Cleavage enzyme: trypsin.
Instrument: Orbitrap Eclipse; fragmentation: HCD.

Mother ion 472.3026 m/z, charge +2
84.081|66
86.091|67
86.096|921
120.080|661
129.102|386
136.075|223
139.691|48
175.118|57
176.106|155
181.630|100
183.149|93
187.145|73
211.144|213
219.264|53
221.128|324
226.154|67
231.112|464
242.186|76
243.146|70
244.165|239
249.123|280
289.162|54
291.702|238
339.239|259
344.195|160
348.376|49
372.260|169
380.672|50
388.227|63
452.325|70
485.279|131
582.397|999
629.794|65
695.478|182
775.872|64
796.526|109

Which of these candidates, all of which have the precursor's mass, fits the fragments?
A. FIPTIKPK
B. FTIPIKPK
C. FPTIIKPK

Option B.

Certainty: 0.99
Assigned peaks: imm K-NH3 84.08 | imm L/I 86.10 | imm F 120.08 | y(1)-H2O 129.10 | internal IP-CO 183.15 | internal IP 211.14 | a(2) 221.13 | y(2)-H2O 226.15 | b(2)-H2O 231.11 | internal IK 242.19 | y(2) 244.17 | b(2) 249.12 | y(5)++ 291.70 | internal PIK 339.24 | b(3)-H2O 344.20 | y(3) 372.26 | internal IPIK 452.33 | y(5) 582.40 | y(6) 695.48 | y(7) 796.53